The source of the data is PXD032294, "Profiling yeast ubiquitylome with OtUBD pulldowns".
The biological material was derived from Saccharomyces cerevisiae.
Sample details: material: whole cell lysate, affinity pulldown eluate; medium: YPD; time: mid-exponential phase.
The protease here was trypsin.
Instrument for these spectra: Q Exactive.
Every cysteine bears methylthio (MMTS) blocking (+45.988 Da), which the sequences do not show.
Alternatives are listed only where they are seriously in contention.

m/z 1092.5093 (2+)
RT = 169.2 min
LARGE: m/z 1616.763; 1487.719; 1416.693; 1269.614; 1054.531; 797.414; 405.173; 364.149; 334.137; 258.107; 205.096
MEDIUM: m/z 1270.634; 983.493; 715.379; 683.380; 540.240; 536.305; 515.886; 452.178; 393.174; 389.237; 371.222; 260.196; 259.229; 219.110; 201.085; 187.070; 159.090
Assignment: FGEAYEAFSQAWNFFELK - almost certain
Mods: none | Monoisotopic mass: 2183.0000 Da | Precursor error: +1.8 ppm | Explained intensity: 85% | Bonds covered: 14 of 17 | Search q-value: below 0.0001 | Taxon: Saccharomyces cerevisiae | Observed mass: 2183.004 Da | Order not fixed by the main ion series: F1-G2, S9-Q10, L17-K18
Annotated peaks:
159.090	immonium W
187.070	int. GE
201.085	int. EA
205.096	b2
219.110	int. AF
258.107	int. GEA
260.196	y2
334.137	b3
364.149	int. EAY
371.222	y3-H2O
389.237	y3
405.173	b4
536.305	y4
683.380	y5
797.414	y6
983.493	y7
1054.531	y8
1269.614	y10
1416.693	y11
1487.719	y12
1616.763	y13